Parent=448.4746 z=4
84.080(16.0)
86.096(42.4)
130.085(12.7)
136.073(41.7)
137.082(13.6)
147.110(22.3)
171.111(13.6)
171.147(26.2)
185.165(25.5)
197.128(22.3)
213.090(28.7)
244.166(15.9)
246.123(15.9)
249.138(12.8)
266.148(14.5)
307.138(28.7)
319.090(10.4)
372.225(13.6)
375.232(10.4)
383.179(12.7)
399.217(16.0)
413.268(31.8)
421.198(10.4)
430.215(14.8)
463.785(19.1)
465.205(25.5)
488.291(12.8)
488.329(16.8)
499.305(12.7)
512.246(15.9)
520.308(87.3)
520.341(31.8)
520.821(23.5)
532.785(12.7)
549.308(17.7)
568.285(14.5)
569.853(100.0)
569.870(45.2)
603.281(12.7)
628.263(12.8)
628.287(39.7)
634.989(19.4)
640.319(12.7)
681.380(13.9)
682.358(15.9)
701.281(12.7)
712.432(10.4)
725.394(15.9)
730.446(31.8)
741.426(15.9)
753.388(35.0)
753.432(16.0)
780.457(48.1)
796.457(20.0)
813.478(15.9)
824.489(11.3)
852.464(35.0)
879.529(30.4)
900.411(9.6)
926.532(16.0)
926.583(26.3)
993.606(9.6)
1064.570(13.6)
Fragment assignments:
y1: 147.110
y2: 307.138
y4: 465.205
y5: 628.287
y12++: 640.319
b7: 682.358
b8: 753.388
b9: 852.464
b11: 1064.570
b11++: 532.785
y1-NH3: 130.085
y11-NH3++: 603.281
K-NH3 immonium: 84.080
L/I immonium: 86.096
Y immonium: 136.073
Proposed peptides:
- GFGHIGIAVPDVYSAC(cam)K: 90%
PTMs: carbamidomethylation on C16; Molecular formula: C81H123N21O23S; Theoretical neutral mass: 1789.8821 Da; Share of listed intensity explained: 26%; Cleavages seen: 9 of 16; Protein: Lactoylglutathione lyase (GLO1, Q04760); Location: 124-140; Taxon: Homo sapiens; Order taken from the database: G1-I5, G6-I7, P10-D11, S14-A15

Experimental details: Species of origin: Homo sapiens. Deep single-shot proteome profiling of a human induced pluripotent stem cell line using a two-meter monolithic silica C18 capillary column without prefractionation. There are no experimental groups; runs appear to be repeated analyses of three samples. The sample: strain: 585A1 induced pluripotent stem cell line; material: cells. The peptides come from proteins digested with trypsin. MS/MS acquired on TripleTOF 5600.